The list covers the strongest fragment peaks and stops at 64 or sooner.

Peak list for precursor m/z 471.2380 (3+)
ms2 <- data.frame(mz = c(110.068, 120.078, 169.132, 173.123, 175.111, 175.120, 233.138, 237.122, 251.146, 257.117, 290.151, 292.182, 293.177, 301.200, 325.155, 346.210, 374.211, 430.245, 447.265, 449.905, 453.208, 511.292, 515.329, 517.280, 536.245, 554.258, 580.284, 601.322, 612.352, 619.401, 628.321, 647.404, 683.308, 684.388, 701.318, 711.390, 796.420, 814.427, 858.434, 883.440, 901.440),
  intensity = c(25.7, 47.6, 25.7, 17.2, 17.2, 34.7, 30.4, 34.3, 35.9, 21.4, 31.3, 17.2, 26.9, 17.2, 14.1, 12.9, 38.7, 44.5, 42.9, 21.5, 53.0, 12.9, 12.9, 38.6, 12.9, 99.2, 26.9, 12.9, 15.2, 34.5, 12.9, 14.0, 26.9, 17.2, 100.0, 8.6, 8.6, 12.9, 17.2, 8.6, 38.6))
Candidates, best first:
- M(ox)LLHSLFTYDR (prob. 99%)
PTMs: oxidation on M1
Formula: C64H98N16O18S
Precursor mass error: -3.1 ppm
Bonds covered: 7 of 10
Assignments: imm. F at 120.078, y1 at 175.120, y2 at 290.151, a3 at 346.210, b3 at 374.211, p-CH4SO^3 at 449.905, y3 at 453.208, y4-H2O at 536.245, y4 at 554.258, b5-H2O at 580.284, y5-H2O at 683.308, y5 at 701.318, b6 at 711.390, y7-H2O at 883.440, y7 at 901.440

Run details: Conditions of this sample: organism: Mycobacterium bovis BCG; medium: Sauton medium; extract: SDS-PAGE gel band, in-gel trypsin digest. The digest was prepared with trypsin. Instrument: TripleTOF 5600.